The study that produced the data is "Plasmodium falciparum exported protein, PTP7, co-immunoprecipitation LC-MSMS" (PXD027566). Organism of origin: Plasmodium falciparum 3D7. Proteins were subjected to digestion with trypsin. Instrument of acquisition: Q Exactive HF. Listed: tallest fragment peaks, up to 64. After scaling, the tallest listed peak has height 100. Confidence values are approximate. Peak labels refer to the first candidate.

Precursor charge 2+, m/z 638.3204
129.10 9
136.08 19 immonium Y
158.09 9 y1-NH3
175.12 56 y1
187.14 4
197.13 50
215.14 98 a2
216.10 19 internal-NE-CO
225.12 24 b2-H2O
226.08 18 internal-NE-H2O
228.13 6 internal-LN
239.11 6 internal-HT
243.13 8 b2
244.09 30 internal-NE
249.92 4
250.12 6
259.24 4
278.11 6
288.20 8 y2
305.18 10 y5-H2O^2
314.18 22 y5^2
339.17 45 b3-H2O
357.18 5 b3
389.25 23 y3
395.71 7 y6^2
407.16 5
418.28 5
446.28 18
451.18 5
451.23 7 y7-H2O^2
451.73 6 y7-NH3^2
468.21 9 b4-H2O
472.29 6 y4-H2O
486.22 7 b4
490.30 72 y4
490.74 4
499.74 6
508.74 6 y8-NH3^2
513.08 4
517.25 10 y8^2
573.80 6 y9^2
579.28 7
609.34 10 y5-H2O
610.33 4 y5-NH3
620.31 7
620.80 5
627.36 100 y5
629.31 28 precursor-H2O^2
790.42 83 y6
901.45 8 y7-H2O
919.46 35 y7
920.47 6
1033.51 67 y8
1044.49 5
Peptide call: ELNEYHTTIR
Match confidence: high
Precursor error: +0.6 ppm; Bonds covered: 9 of 9; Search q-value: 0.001; Organism: Plasmodium falciparum